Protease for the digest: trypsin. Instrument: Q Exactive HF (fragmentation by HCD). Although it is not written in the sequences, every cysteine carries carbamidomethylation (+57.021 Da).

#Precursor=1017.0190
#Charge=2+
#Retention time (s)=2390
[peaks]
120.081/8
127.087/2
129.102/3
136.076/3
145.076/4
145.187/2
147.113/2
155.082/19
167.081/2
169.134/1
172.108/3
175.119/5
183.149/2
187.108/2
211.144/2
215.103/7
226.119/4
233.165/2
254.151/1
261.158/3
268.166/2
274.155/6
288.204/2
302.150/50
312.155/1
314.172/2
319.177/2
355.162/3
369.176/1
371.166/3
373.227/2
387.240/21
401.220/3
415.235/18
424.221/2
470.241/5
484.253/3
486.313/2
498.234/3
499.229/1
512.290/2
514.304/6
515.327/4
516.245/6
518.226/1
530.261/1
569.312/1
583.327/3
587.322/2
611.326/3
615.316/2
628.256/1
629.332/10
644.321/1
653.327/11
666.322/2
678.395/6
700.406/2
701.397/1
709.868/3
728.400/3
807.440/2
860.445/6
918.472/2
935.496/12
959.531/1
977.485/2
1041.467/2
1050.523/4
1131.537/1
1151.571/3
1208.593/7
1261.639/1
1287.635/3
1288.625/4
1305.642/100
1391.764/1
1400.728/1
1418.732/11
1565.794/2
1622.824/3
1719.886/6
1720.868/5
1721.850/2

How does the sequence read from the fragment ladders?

The precursor appears at m/z 1017.0190 with charge 2+; its neutral mass is 2032.023 Da.

y ladder, starting at 19.018 for water plus a proton, read from the C-terminus:
y1 175.119: +156.101 = R
y2 288.204: +113.085 = L/I
y 515.327: +227.123 = a gap that fits A + R, or L/I + N, or Q + V (order open)
y 678.395: +163.068 = Y
y 807.440: +129.045 = E
y 935.496: +128.056 = Q
y 1050.523: +115.027 = D
y 1151.571: +101.048 = T
y 1208.593: +57.022 = G
y 1305.642: +97.049 = P
y 1418.732: +113.090 = L/I
y 1565.794: +147.062 = F
y 1622.824: +57.030 = G
y 1719.886: +97.062 = P
MH+ minus the last y ion: 313.14 = a gap (residues unknown)

b ions, from the N-terminus, starting at a proton (1.007):
b2 215.103: +214.096 = a gap that fits D + V (order open)
b3 314.172: +99.069 = V
b 615.316: +301.144 = a gap (residues unknown)
b 728.400: +113.084 = L/I

So far the sequence reads [gap 214.096]VPGFLPGTDQEY[gap 227.123]LR, with masses in place of the unread parts. L stands for leucine or isoleucine, which have the same mass.

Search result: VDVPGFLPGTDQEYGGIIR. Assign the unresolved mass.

VD accounts for the 214.096 gap (calc. 214.095).
GGI accounts for the 227.123 gap (calc. 227.127).
Whole peptide: calculated 2032.027 Da, measured 2032.023.

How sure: 99%
Peak annotations: 1305.642 y12, 302.150 internal-PGF, 155.082 internal-PG, 415.235 internal-PGFL, 935.496 y8, 1418.732 y13, 653.327 y12(2+), 120.081 Imm-F, 215.103 b2, 1208.593 y11, 1719.886 y16, 678.395 y6, 860.445 y16(2+), 175.119 y1, 1288.625 y12-17, 1050.523 y9, 515.327 y5, 1622.824 y15, 401.220 internal-VPGF, 1287.635 y12-18, 709.868 y13(2+), 136.076 Imm-Y, 1151.571 y10, 728.400 b7, 183.149 internal-LP-28, 615.316 b6, 807.440 y7, 314.172 b3, 700.406 a7, 268.166 internal-LPG, 187.108 a2, 211.144 internal-LP, 1565.794 y14, 587.322 a6, 512.290 internal-PGFLP, 288.204 y2, 127.087 internal-PG-28, 918.472 y8-17, 369.176 internal-DVPG, 312.155 internal-DVP, 644.321 y12-18(2+), 1400.728 y13-18, 569.312 internal-PGFLPG, 628.256 internal-PGTDQE, 254.151 internal-VPG